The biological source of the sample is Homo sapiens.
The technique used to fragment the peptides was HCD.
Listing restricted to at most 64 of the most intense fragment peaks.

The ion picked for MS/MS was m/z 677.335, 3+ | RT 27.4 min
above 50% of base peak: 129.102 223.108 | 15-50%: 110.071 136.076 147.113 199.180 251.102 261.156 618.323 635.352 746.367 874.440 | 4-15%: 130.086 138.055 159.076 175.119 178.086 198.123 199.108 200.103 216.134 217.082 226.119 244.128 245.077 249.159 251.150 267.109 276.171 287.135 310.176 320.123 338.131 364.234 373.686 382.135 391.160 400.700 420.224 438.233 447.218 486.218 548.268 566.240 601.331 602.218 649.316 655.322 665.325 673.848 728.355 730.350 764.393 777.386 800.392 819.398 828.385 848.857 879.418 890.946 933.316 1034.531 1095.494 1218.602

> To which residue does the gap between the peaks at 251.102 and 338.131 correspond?
The gap comes to 87.029. The residue that fits is serine (S), residue mass 87.032.

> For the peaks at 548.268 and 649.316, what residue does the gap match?
The peaks are 101.048 apart, matching threonine (T) with residue mass 101.048.

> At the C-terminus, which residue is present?
Lysine (K).

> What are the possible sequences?
SYSAQFKGEASKPTTADNK (prob. 99%)

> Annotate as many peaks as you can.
{"147.11": "y1", "261.16": "y2", "447.22": "y4", "548.27": "y5", "649.32": "y6", "746.37": "y7", "373.69": "y7++", "1218.60": "y12", "673.85": "y13++", "251.10": "b2", "338.13": "b3", "129.10": "y1-H2O", "130.09": "y1-NH3", "244.13": "y2-NH3", "728.36": "y7-H2O", "665.33": "y13-NH3++", "320.12": "b3-H2O", "391.16": "b4-H2O", "819.40": "b16-NH3++", "223.11": "a2", "159.08": "internal-SA", "198.12": "internal-SK-H2O", "199.11": "internal-PT", "200.10": "internal-AQ", "216.13": "internal-SK", "276.17": "internal-FK", "287.14": "internal-SAQ", "486.22": "internal-PTTAD", "136.08": "Y immonium"}

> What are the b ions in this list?
b2 and b3.

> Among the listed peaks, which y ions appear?
y1, y2, y4, y5, y6, y7, y12 and y13.

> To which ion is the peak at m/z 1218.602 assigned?
What appears at m/z 1218.602 is y12, namely the last 12 residues (GEASKPTTADNK), charge 1+.